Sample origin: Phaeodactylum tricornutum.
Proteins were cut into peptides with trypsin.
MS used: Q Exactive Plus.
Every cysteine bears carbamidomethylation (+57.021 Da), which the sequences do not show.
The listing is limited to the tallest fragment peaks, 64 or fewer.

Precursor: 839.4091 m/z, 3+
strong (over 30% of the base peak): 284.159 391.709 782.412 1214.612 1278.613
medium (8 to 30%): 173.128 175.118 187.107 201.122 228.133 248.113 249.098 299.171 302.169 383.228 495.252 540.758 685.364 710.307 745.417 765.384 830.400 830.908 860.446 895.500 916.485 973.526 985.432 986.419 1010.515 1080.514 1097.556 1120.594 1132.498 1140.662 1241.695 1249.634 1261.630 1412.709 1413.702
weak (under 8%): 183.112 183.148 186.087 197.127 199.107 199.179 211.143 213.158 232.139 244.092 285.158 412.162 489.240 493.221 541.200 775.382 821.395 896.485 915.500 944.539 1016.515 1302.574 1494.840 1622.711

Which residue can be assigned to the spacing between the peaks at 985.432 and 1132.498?
A gap of 147.066 fits phenylalanine (F), residue mass 147.068.

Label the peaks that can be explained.
175.12 y1, 232.14 y2, 489.24 y4, 685.36 y6, 782.41 y7, 391.71 y7++, 895.50 y8, 1010.52 y9, 1097.56 y10, 710.31 b7, 985.43 b9, 493.22 b9++, 1132.50 b10, 765.38 y7-NH3, 1080.51 y10-NH3, 830.91 y15-H2O++, 1302.57 b12-H2O

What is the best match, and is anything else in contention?
1) AESEHGVQFFTSVSDLPPVQEGR (99%)

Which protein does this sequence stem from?
Gfo/Idh/MocA-like oxidoreductase N-terminal domain-containing protein (PHATRDRAFT_44510, B7FUC9), residues 143 to 165.